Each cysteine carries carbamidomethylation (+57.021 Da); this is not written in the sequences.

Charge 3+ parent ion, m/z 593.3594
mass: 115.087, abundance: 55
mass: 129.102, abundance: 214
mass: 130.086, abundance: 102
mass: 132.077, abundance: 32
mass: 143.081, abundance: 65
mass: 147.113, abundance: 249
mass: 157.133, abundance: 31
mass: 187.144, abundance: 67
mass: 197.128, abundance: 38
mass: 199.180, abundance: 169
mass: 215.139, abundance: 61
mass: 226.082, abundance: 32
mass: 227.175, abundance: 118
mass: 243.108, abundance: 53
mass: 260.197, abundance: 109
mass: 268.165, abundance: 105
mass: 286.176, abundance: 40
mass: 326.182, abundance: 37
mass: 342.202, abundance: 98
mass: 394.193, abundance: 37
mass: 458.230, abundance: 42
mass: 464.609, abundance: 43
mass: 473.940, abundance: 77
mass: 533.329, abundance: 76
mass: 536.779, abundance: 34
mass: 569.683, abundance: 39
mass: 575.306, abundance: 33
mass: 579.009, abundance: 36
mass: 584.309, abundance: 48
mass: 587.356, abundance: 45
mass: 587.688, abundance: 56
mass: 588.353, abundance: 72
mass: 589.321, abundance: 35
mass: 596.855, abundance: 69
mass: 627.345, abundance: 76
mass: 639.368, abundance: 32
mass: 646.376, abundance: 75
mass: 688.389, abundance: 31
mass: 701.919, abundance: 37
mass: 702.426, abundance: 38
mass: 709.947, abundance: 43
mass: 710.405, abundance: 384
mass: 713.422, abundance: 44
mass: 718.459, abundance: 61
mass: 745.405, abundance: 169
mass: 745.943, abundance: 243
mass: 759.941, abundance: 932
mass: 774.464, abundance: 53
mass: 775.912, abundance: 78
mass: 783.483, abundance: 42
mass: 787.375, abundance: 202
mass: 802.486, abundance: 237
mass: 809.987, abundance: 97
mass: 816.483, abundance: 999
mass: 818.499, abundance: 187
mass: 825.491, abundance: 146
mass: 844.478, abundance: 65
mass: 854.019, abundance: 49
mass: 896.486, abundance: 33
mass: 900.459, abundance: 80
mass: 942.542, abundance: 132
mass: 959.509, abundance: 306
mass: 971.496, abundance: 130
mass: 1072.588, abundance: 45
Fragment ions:
- 147.113: y1 +K
- 260.197: y2 +L
- 713.422: y6
- 718.459: y12++
- 818.499: y14++ +AE
- 854.019: y15++ +A
- 569.683: y15+++
- 143.081: b2 +AA
- 533.329: b10++
- 646.376: b12++ +PE
- 710.405: b13++ +Q
- 759.941: b14++ +V
- 816.483: b15++ +L
- 129.102: y1-H2O
- 130.086: y1-NH3
- 709.947: y12-NH3++
- 774.464: y13-NH3++
- 809.987: y14-NH3++
- 115.087: a2
- 587.356: parent-H2O+++
- 587.688: parent-NH3+++
- 199.180: LL-CO internal
- 227.175: LL internal
Suggested sequence: AAAEALRLLRPEQVLK, probability 99%
Modifications: none
Formula: C79H140N24O22
Intensity explained: 57%
Backbone bonds with an ion: 8 of 15
Observed mass: 1777.056 Da
Order taken from the database: A3-E4, A5-R10, P11-E12

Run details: How were the ions fragmented? By HCD. The sample consists of synthetic peptides.